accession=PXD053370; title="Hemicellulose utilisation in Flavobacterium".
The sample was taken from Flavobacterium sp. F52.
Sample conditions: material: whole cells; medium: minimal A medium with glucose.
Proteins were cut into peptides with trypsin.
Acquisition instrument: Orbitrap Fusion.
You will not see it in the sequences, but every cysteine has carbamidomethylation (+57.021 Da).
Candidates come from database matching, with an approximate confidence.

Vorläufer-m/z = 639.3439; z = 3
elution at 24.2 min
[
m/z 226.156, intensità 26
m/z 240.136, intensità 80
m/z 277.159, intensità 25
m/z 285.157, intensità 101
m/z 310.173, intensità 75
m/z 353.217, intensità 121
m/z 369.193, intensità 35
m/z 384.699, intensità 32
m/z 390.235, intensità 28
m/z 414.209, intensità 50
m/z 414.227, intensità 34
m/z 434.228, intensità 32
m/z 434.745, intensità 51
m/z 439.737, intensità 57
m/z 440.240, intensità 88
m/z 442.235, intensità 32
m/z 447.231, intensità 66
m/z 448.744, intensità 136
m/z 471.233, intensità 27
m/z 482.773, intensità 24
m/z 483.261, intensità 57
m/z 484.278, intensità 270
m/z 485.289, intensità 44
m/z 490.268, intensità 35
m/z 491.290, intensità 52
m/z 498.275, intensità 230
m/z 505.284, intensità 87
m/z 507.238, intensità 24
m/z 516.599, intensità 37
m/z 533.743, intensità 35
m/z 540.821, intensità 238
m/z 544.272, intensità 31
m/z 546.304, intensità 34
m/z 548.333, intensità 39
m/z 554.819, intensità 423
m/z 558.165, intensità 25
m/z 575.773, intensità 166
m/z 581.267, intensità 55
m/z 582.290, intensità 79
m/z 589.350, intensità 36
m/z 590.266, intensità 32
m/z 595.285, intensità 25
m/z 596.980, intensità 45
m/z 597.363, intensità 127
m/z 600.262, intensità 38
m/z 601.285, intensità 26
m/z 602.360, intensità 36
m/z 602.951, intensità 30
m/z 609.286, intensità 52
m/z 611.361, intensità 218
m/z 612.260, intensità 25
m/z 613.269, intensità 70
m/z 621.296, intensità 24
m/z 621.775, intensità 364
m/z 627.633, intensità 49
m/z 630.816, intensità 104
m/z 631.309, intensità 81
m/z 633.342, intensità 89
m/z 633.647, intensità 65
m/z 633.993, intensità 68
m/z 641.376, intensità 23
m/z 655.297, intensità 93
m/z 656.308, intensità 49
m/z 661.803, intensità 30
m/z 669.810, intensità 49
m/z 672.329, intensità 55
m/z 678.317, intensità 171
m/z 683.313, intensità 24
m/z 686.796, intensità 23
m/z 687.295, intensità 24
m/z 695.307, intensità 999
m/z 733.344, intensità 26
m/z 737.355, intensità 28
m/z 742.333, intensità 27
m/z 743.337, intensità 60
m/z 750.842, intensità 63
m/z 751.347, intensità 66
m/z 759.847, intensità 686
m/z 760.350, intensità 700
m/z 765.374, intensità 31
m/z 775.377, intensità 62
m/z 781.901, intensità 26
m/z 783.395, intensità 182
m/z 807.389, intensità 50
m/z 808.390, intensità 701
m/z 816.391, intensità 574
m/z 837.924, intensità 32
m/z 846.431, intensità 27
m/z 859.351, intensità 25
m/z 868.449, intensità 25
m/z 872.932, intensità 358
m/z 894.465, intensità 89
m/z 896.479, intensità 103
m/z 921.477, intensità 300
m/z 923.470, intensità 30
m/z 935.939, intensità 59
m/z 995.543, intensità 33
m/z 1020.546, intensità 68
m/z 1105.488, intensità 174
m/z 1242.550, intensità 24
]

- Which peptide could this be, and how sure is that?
  KPQEGDKIVILGGENYR (confidence 0.99)

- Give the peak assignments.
  226.156  b2
439.737  b8-H2O 2+
448.744  b8 2+
483.261  b4
498.275  b9 2+
546.304  b10-NH3 2+
554.819  b10 2+
581.267  y4
602.360  b11-H2O 2+
611.361  b11 2+
633.342  prec-H2O 3+
655.297  b6
695.307  y6
765.374  b7-H2O
781.901  y14 2+
783.395  b7
808.390  y7
894.465  y16 2+
896.479  b8
921.477  y8
995.543  b9
1020.546  y9
Likely interfering peptide: GNLLYIHGTGDDNVHYK, 3+, precursor 639.31. Ions: b3 285.157, y2 310.173, y3 447.231, y10 1105.488, y11 1242.550